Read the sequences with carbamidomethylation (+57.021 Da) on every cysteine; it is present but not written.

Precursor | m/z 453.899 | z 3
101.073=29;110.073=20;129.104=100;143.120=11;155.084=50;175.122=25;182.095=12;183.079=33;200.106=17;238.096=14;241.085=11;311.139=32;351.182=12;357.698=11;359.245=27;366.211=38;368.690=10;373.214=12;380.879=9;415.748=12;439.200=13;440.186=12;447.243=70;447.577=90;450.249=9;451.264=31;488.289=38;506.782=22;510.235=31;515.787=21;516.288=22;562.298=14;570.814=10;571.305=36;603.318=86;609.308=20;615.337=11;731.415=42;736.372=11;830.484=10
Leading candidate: [Carbamyl]-GHLVSSPEHPEK (confidence 30%) or none of these (confidence 70%)
Peaks accounted for:
373.214  y3
736.372  y6
368.690  y6++
238.096  b2
351.182  b3
450.249  b4
129.104  y1-H2O
110.073  imm(H)

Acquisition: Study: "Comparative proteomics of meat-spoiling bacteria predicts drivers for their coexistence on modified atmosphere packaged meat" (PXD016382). Recorded for this sample: material: bacterial cells; medium: meat simulation medium; time: exponential growth phase. The digesting enzyme was trypsin. The spectra come from Q Exactive HF-X, and fragmentation was by HCD.